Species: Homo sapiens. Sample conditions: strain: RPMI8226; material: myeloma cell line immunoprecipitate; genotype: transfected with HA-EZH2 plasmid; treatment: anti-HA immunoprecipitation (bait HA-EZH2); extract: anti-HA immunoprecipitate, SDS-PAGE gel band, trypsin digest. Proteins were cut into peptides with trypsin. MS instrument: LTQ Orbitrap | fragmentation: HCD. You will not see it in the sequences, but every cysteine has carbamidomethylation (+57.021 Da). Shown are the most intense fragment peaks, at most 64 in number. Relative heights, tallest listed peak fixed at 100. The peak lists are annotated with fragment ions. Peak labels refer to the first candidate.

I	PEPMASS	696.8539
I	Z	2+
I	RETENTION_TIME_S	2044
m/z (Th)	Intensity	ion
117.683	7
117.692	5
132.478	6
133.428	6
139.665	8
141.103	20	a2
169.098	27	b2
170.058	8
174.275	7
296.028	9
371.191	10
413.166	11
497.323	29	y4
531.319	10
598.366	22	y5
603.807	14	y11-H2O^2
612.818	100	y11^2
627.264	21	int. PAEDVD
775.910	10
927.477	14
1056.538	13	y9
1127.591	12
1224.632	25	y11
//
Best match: PAPAEDVDTPPRK
ID confidence: probable
Other candidates: none in contention
Mods: none
Chemical formula: C60H97N17O21
Bonds covered: 4 of 12
Protein: Histone-lysine N-methyltransferase EZH2 (EZH2, Q15910)
Measured neutral mass: 1391.693 Da
Peptide ends: one end was not made by the enzyme